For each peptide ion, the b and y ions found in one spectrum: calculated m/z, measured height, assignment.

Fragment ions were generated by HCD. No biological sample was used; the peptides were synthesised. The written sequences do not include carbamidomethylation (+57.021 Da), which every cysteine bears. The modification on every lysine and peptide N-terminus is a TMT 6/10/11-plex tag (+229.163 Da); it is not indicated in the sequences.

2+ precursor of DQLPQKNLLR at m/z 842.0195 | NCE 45
175.1190;46% y1
288.2030;8% y2
345.1971;100% b1
401.2871;7% y3
473.2557;89% b2
515.3300;8% y4
549.3533;4% y7^2
584.8582;4% b6^2
586.3398;40% b3
641.8796;6% b7^2
669.9246;3% y9^2
683.3926;5% b4
698.4216;8% b8^2
872.5879;3% y5
1000.6465;3% y6
1097.6992;29% y7
1210.7833;7% y8
1338.8419;15% y9

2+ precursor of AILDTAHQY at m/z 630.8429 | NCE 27
182.0812;1% y1
301.2073;5% b1
310.1397;14% y2
414.2914;6% b2
447.1987;19% y3
476.2767;44% b7^2
518.2358;2% y4
527.3754;5% b3
540.3060;77% b8^2
619.2834;8% y5
642.4024;39% b4
743.4501;25% b5
814.4872;100% b6
951.5461;27% b7

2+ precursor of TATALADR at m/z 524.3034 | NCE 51
175.1190;100% y1
290.1459;5% y2
331.2179;18% b1
361.1830;3% y3
402.2550;21% b2
474.2671;4% y4
503.3027;42% b3
545.3042;4% y5
574.3398;31% b4
646.3519;2% y6
687.4238;5% b5
717.3890;3% y7

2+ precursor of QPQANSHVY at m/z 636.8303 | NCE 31
182.0812;2% y1
281.1496;3% y2
358.2288;15% b1
418.2085;4% y3
496.7592;100% b7^2
505.2405;2% y4
546.2934;37% b8^2
583.3401;5% b3
654.3773;9% b4
690.3206;2% y6
768.4202;22% b5
855.4522;67% b6
915.4319;9% y8
992.5111;8% b7

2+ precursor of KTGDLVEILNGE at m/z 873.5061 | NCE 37
148.0604;1% y1
205.0819;3% y2
319.1248;3% y3
536.8420;27% b6^2
601.3633;100% b7^2
657.9053;20% b8^2
714.4473;3% b9^2
771.4688;2% b10^2
860.5242;6% b4
973.6083;3% b5
1072.6766;3% b6
1201.7192;7% b7
1314.8033;1% b8

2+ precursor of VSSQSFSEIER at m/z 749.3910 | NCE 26
175.1190;82% y1
304.1616;5% y2
329.2386;79% b1
416.2707;19% b2
417.2456;37% y3
503.3027;12% b3
546.2882;5% y4
631.3613;19% b4
633.3203;5% y5
718.3933;16% b5
780.3887;7% y6
865.4617;19% b6
867.4207;18% y7
952.4937;13% b7
995.4792;9% y8
1081.5364;67% b8
1082.5112;39% y9
1169.5433;100% y10
1194.6204;19% b9
1323.6630;69% b10

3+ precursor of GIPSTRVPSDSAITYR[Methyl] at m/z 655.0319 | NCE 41
189.1346;100% y1
287.1917;46% b1
352.1979;10% y2
400.2757;93% b2
421.2583;37% b6^2
453.2456;15% y3
512.2589;6% y9^2
562.8349;4% b9^2
566.3297;13% y4
584.3605;24% b4
620.3484;49% b10^2
637.3668;9% y5
663.8644;20% b11^2
690.3675;8% y12^2
699.3829;32% b12^2
724.3988;50% y6
755.9250;7% b13^2
782.4099;18% y14^2
806.4488;12% b14^2
839.4258;15% y7
926.4578;15% y8
1023.5106;49% y9
1122.5790;11% y10
1397.7587;5% b12

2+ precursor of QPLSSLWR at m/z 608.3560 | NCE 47
175.1190;71% y1
358.2288;100% b1
361.1983;13% y2
455.2816;7% b2
561.3143;4% y4
568.3656;10% b3
648.3464;9% y5
655.3976;16% b4
742.4297;15% b5
761.4304;4% y6
855.5137;2% b6
858.4832;24% y7

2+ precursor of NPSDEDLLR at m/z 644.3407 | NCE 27
175.1190;50% y1
288.2030;3% y2
344.2131;89% b1
401.2871;99% y3
441.2659;2% b2
472.7378;2% y8^2
516.3140;15% y4
528.2979;3% b3
643.3249;70% b4
645.3566;100% y5
760.3835;2% y6
772.3675;9% b5
887.3944;65% b6
944.4683;39% y8
1000.4785;16% b7
1113.5625;11% b8

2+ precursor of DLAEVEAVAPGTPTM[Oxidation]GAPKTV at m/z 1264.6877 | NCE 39
345.1971;61% b1
458.2812;40% b2
529.3184;46% b3
576.3918;5% y3
658.3609;93% b4
673.4446;100% y4
744.4817;9% y5
757.4293;37% b5
801.5032;12% y6
886.4719;60% b6
948.5386;1% y7
957.5090;59% b7
1056.5775;27% b8
1127.6146;15% b9
1146.6390;3% y9
1401.7609;3% y12
1472.7980;1% y13